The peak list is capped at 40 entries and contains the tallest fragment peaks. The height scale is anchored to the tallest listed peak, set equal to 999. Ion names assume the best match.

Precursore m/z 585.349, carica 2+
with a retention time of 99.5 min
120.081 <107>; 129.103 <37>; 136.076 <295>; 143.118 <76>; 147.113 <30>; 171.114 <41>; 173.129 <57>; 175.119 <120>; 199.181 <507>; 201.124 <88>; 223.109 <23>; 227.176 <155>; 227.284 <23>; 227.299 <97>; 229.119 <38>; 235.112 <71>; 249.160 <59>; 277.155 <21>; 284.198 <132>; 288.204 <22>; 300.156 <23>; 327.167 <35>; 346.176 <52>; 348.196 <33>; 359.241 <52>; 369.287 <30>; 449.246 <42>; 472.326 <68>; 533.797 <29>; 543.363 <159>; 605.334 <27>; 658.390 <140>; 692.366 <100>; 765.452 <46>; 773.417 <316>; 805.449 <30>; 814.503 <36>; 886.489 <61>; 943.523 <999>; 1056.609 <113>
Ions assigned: y9 943.523; a2 199.181; y7 773.417; y5 543.363; b2 227.176; y6 658.390; b3 284.198; y1 175.119; y10 1056.609; LD-CO internal 201.124; LG-CO internal 143.118; y4 472.326; y3 359.241; LG internal 171.114; LD internal 229.119; DAL internal 300.156; y2 288.204
Top candidate: LLGLDDALALR
Confidence: 99%
Modified residues: none | Monoisotopic mass: 1168.6816 Da | Intensity explained: 69% | Bonds covered: 10 of 10 | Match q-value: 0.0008 | Neutral mass: 1168.683 Da

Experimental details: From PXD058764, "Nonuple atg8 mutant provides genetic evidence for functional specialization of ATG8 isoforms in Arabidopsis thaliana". Organism(s): Arabidopsis thaliana. Sample details: strain: Col-0; material: seedlings, 7-day-old; extract: streptavidin pull-down of biotinylated proteins, on-bead trypsin digest. The proteins had been digested by trypsin. Recorded with HCD fragmentation (instrument: Orbitrap Exploris 480).